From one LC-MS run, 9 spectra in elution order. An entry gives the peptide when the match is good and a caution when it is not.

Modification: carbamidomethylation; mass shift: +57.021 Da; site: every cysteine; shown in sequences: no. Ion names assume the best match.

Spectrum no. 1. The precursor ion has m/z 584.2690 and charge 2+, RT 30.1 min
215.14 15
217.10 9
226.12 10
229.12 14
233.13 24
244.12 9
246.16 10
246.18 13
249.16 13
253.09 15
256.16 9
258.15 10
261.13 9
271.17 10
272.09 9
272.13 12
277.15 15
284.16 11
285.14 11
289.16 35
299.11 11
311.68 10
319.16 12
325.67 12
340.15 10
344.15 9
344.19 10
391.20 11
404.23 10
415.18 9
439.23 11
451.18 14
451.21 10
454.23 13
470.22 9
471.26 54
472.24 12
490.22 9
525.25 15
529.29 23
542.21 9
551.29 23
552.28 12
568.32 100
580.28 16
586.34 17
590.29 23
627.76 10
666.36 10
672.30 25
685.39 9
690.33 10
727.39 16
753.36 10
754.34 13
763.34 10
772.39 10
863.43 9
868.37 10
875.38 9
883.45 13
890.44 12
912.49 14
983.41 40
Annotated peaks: 289.16 [y2 +NR]; 590.29 [y5 +SVD]; 753.36 [y6 +Y]; 868.37 [y7 +D]; 983.41 [y8 +D]; 415.18 [b4]; 272.13 [y2-NH3]
Candidate: ALDDYSVDNR
Match confidence: strong
Theoretical neutral mass: 1166.5204 Da

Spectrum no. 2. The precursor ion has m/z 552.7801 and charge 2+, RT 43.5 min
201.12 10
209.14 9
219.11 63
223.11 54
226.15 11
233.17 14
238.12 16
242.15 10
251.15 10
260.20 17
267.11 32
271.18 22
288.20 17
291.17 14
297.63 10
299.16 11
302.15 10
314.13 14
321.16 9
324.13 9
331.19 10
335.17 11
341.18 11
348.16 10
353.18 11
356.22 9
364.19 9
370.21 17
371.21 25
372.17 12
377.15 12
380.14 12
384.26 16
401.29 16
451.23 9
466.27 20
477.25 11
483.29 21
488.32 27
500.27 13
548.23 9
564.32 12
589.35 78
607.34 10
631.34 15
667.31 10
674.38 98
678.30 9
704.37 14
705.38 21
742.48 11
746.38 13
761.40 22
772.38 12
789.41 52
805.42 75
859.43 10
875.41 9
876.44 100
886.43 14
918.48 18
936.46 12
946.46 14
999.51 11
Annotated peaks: 288.20 [y2 +LR]; 401.29 [y3 +I]; 488.32 [y4 +S]; 674.38 [y6 +GE]; 789.41 [y7 +D]; 876.44 [y8 +S]; 271.18 [y2-NH3]; 384.26 [y3-NH3]; 772.38 [y7-NH3]; 201.12 [a2]
Candidate: DLSDGESILR
Match confidence: very strong
Theoretical neutral mass: 1103.5459 Da

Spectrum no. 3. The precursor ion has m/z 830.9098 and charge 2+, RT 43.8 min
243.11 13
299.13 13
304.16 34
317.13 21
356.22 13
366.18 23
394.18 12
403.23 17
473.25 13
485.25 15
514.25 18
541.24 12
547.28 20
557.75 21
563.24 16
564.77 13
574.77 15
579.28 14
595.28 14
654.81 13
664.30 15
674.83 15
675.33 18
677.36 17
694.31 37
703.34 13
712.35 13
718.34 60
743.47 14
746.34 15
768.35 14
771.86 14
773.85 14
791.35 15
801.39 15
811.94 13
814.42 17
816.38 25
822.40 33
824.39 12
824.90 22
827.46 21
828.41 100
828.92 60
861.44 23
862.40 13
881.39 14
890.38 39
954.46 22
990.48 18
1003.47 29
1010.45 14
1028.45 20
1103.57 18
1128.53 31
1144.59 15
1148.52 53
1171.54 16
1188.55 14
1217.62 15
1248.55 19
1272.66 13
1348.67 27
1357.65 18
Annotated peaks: 304.16 [y2 +ER]; 547.28 [y4 +KD]; 861.44 [y7 +NSL]; 990.48 [y8 +E]; 1103.57 [y9 +L]; 1217.62 [y10 +N]; 1357.65 [b12]; 822.40 [precursor-NH3(2+)]
Candidate: DSLQNLENSLKDER
Match confidence: strong
Theoretical neutral mass: 1659.8064 Da

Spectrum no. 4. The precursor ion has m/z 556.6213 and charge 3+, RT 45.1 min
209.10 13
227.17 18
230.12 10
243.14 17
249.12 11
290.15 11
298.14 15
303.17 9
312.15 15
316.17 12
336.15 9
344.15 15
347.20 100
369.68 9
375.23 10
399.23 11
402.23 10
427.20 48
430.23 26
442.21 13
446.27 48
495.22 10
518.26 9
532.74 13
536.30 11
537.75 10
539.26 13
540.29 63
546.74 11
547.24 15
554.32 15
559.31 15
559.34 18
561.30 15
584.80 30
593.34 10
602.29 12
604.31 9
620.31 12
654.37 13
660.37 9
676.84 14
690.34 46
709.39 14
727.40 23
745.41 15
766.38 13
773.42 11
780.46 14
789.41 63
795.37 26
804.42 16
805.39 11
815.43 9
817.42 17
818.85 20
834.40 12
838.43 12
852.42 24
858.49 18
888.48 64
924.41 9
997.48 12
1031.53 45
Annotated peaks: 290.15 [y2 +DR]; 427.20 [y3 +H]; 540.29 [y4 +L]; 1031.53 [y9]; 584.80 [y10(2+) +H]; 620.31 [y11(2+) +A]; 852.42 [b9]; 298.14 [b3-H2O]; 834.40 [b9-H2O]; 997.48 [b10-H2O]
Candidate: DSLLAHGASYLLHDR
Match confidence: very strong
Theoretical neutral mass: 1666.8427 Da

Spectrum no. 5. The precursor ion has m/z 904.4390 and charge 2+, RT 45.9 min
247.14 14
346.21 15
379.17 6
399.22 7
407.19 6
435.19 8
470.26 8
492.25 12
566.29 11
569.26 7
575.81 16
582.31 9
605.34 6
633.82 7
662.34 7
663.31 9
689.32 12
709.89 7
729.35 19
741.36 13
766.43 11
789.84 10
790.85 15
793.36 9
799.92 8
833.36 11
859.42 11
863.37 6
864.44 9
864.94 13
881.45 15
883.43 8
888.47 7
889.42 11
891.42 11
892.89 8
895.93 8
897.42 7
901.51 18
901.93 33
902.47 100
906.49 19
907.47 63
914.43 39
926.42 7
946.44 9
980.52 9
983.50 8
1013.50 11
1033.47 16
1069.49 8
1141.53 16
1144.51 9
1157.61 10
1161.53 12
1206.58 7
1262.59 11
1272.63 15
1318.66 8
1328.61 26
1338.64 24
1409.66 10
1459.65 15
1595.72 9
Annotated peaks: 833.36 [y7]; 946.44 [y8 +L]; 1033.47 [y9 +S]; 1161.53 [y10 +Q]; 1262.59 [y11 +T]; 1409.66 [y12 +F]; 1595.72 [y14 +AD]; 399.22 [b4]; 1144.51 [y10-NH3]; 789.84 [y14-NH3(2+)]; 895.93 [precursor-NH3(2+)]
Candidate: LVADFTQSLNNAEEEK
Match confidence: strong
Theoretical neutral mass: 1806.8636 Da

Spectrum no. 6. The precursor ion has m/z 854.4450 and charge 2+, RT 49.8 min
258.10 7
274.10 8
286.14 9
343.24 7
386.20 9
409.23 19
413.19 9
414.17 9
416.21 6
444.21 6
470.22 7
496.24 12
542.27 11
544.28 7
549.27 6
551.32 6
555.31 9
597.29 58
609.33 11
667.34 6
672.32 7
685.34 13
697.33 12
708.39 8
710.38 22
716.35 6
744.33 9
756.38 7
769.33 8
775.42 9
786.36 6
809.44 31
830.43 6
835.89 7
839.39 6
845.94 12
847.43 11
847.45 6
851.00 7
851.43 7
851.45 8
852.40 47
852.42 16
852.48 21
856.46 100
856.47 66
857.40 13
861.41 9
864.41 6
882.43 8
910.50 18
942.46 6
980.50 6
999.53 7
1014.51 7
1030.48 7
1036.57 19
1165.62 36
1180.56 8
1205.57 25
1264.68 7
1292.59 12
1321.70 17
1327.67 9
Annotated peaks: 409.23 [y3 +PHR]; 597.29 [y5 +GM]; 710.38 [y6 +I]; 809.44 [y7 +V]; 1036.57 [y9 +NI]; 1165.62 [y10 +E]; 1264.68 [y11 +V]; 1321.70 [y12 +G]; 274.10 [b3 +SAD]; 444.21 [b5 +LG]; 672.32 [b7 +VE]; 786.36 [b8 +N]; 769.33 [b8-NH3]; 980.50 [b10-H2O]; 416.21 [a5]
Candidate: SADLGVENIVIGMPHR
Match confidence: very strong
Theoretical neutral mass: 1706.8774 Da

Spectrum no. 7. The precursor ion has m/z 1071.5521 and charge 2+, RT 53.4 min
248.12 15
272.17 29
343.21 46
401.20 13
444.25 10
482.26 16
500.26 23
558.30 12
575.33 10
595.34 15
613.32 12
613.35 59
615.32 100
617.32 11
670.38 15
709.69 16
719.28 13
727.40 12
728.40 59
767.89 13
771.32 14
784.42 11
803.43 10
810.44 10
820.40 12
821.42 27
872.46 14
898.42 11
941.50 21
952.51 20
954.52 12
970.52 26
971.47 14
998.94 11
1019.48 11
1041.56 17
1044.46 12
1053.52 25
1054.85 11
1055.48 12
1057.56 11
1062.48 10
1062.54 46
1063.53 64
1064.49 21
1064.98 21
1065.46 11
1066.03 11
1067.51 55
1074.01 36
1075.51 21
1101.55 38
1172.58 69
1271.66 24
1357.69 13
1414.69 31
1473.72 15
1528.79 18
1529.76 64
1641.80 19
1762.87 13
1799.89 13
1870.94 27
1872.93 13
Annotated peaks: 272.17 [y2 +PR]; 343.21 [y3 +A]; 444.25 [y4 +T]; 558.30 [y5 +N]; 615.32 [y6 +G]; 728.40 [y7 +I]; 941.50 [y9 +NV]; 1101.55 [y10 +C]; 1172.58 [y11 +A]; 1271.66 [y12 +V]; 1529.76 [y16]; 401.20 [b4]; 500.26 [b5 +V]; 613.35 [b6 +L]; 670.38 [b7 +G]; 727.40 [b8 +G]; 784.42 [b9 +G]; 970.52 [b11 +SV]; 1041.56 [b12 +A]; 1414.69 [b15 +CNV]; 1799.89 [b19]; 1870.94 [b20 +A]; 810.44 [y8-NH3]; 482.26 [b5-H2O]; 595.34 [b6-H2O]; 952.51 [b11-H2O]; 1062.54 [precursor-H2O(2+)]
Candidate: SALEVLGGGSVACNVIGNTAPR
Match confidence: very strong
Theoretical neutral mass: 2141.0899 Da

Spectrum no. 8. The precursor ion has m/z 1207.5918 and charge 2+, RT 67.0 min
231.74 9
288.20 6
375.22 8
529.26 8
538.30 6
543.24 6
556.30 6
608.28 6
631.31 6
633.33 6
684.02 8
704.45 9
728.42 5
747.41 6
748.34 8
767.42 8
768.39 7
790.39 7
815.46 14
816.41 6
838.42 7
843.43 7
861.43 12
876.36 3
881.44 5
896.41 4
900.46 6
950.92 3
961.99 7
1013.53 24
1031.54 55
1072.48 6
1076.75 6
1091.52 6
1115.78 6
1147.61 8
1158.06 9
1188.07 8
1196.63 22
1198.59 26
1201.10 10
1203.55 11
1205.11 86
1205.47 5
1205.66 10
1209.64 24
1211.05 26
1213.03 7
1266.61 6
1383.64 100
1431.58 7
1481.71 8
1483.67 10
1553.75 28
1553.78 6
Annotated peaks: 1383.64 [y13]; 1553.75 [y15 +GI]; 748.34 [b6]; 861.43 [b7 +I]; 1031.54 [b9 +GI]; 843.43 [b7-H2O]; 900.46 [b8-H2O]; 1013.53 [b9-H2O]; 1198.59 [precursor-H2O(2+)]
Candidate: QELFETIGIPYDASFSSPDAVK
Match confidence: weak

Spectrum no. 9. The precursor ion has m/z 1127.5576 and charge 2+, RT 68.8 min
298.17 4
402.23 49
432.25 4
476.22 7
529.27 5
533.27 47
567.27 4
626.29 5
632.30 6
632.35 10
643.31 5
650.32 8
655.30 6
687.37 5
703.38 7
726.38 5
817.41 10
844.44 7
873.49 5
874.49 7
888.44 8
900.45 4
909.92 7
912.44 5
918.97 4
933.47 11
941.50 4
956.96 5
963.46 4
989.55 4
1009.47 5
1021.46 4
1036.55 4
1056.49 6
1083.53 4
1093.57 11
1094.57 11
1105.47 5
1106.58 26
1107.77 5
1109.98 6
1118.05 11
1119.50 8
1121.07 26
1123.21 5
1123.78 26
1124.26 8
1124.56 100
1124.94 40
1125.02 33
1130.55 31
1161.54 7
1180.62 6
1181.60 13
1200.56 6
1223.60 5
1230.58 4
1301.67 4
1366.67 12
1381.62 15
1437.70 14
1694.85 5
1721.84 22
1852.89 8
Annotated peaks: 402.23 [y4]; 533.27 [y5 +M]; 632.35 [y6 +V]; 703.38 [y7 +A]; 873.49 [y9 +GL]; 1036.55 [y10 +Y]; 1093.57 [y11 +G]; 1180.62 [y12 +S]; 1366.67 [y14 +DA]; 1437.70 [y15 +A]; 476.22 [b5]; 817.41 [b8 +VEL]; 888.44 [b9 +A]; 1161.54 [b12 +DAS]; 1381.62 [b14 +GY]; 1721.84 [b18]; 1852.89 [b19 +M]; 1083.53 [y22-NH3(2+)]; 1056.49 [b11-H2O]; 1200.56 [b13-H2O]; 1094.57 [y11+i]
Candidate: AADAFVELADASGYGLAVMPSAK
Match confidence: very strong
Theoretical neutral mass: 2253.0987 Da

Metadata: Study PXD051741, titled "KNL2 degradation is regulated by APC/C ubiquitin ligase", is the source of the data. The origin of the sample is Arabidopsis thaliana. Sample conditions: extract: IgG bead affinity purification, in-gel tryptic digest. Peptides were generated by digestion with trypsin. Instrument = maXis.